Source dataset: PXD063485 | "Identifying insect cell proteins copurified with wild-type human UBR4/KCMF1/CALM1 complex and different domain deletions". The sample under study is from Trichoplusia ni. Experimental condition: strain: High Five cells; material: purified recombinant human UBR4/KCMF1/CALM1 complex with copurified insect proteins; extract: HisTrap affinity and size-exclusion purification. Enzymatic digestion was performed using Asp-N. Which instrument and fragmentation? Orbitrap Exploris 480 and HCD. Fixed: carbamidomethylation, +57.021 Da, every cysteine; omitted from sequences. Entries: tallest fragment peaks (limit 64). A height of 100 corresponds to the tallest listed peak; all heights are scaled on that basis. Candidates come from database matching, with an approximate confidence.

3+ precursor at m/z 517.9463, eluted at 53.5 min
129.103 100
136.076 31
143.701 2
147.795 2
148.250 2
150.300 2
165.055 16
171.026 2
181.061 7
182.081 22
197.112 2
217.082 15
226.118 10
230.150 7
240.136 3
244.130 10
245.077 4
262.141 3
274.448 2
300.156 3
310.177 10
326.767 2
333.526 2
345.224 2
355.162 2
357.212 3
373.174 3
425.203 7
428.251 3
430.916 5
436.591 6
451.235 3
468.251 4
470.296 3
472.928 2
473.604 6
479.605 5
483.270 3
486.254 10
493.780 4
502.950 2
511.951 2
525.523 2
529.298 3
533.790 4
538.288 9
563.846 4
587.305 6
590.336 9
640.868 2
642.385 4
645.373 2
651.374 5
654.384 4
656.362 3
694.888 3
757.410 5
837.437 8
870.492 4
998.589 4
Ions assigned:
136.076	imm. Y
182.081	y_1
217.082	a_2
245.077	b_2
300.156	GEI internal
310.177	y_2
355.162	b_3-H2O
357.212	LDK internal
373.174	b_3
425.203	y_3
428.251	KGEI internal
436.591	y_11+++
451.235	b_8++
468.251	b_4-H2O
470.296	ILDK internal
479.605	y_12+++
483.270	y_8++
486.254	b_4
533.790	y_9++
538.288	y_4
587.305	b_5
590.336	y_10++
645.373	y_11-H2O++
651.374	y_5
654.384	y_11++
837.437	y_7
Top hit: DEKLTKGEILDKY (firm, 99%)
Calculated mass: 1550.8192 Da; Mass error: -1.4 ppm; Bonds covered: 11 of 12; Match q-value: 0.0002; Taxon: Trichoplusia ni; Residues whose order the peaks leave open: G7-E8